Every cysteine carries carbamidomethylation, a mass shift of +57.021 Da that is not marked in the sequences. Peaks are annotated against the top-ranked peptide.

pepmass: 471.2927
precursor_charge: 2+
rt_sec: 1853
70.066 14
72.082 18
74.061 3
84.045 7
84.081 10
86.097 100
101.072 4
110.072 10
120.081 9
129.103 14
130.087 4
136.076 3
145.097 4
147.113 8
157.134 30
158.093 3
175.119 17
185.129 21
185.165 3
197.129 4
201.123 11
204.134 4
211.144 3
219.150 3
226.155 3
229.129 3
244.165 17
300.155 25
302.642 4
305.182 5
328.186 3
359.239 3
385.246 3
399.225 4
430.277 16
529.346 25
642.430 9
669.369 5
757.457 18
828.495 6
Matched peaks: 72.082 is Imm-V, 86.097 is Imm-L/I, 157.134 is a2, 158.093 is y1-17, 175.119 is y1, 185.129 is b2, 229.129 is y2-17, 300.155 is b3, 328.186 is DIV internal, 359.239 is y3, 399.225 is ADIV internal, 430.277 is y4, 529.346 is y5, 642.430 is y6, 757.457 is y7, 828.495 is y8
Peptide call: LADIVALAR
Confidence: 0.99
Modified residues: none
Precursor mass error: +0.3 ppm
Matched intensity: 66%
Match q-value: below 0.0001
Taxon: Echinococcus multilocularis
Order not shown by the fragments: L7-A8

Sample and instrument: Sample organism: Echinococcus multilocularis. Sample conditions: material: metacestode vesicle tissue; method: nanoLC C18, Q Exactive, data-dependent label-free. The proteins were cleaved with trypsin. Precursor fragmentation: HCD.